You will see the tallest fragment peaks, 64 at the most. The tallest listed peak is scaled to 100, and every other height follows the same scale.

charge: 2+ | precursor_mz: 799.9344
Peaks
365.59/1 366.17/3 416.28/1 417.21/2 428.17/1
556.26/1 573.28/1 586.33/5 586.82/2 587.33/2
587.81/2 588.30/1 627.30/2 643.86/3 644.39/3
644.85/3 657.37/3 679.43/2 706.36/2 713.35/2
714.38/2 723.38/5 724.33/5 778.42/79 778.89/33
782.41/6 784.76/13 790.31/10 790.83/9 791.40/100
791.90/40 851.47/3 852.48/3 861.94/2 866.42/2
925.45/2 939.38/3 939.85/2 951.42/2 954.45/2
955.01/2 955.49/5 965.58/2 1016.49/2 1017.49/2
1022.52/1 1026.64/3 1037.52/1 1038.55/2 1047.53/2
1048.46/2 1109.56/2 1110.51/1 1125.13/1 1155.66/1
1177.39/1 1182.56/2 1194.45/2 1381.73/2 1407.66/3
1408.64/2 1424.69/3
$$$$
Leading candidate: [Carbamyl]-AALEQAANLTRLER, probability 70%
Observed mass: 1597.854 Da
Annotation: y3 417.21, y10++ 586.33, b6 627.30, b9 925.45, b11 1182.56, b13 1424.69, y5-NH3 657.37, y8-H2O 954.45, y8-NH3 955.49, b13-NH3 1407.66, precursor-H2O++ 791.40, precursor-NH3++ 791.90, b13-NH3 isotope 1408.64

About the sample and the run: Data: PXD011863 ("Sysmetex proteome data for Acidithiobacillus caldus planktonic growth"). Derived from Acidithiobacillus caldus. Sample details: material: planktonic cells. Digestion of the proteins employed trypsin. The measurements were made on LTQ Orbitrap Elite. MS2 resolution: low (0.5 m/z tolerance).